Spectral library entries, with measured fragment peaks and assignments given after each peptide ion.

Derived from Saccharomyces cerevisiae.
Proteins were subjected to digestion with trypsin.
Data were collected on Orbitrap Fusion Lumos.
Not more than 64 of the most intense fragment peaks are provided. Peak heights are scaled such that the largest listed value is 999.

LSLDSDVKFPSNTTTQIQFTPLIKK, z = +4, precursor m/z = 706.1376
1317.792 123 / 1274.621 93 / 1216.747 132 / 1215.745 84 y10 / 1087.685 288 y9 /
1046.589 116 y18++ / 983.046 280 y17++ isotope / 982.546 158 y17++ / 974.603 429 y8 / 957.576 188 y8-NH3 /
939.530 91 / 909.011 265 y16++ / 903.487 541 y24+++ / 897.818 162 / 876.004 143 /
874.477 712 y23+++ / 869.474 97 / 868.473 97 / 867.933 103 b16++ / 860.987 115 /
846.544 450 y7 / 839.983 270 / 837.117 835 y22+++ isotope / 836.782 399 y22+++ / 830.778 82 /
798.438 227 y21+++ / 795.396 83 / 783.942 501 / 783.440 472 / 769.765 129 /
764.405 98 / 731.086 129 y19+++ / 730.362 94 b7 / 702.121 216 / 701.889 162 p-H2O++++ isotope /
701.864 93 / 701.635 181 p-H2O++++ / 699.476 262 y6 / 687.376 87 / 678.372 639 /
658.902 81 y11++ / 656.359 164 / 652.372 112 / 627.849 918 / 606.677 116 y16+++ isotope /
606.344 92 y16+++ / 598.428 326 y5 / 572.758 121 / 530.245 122 / 522.780 139 /
432.744 87 / 429.234 113 b4 / 418.901 83 / 397.171 104 / 316.150 94 int(SLD) /
296.196 124 b3-H2O / 275.208 121 y2 / 230.113 95 int(TQ) / 201.123 405 b2 / 178.277 999 /
178.272 380 / 173.128 476 a2 / 166.122 114 / 155.118 84
ID confidence: near certain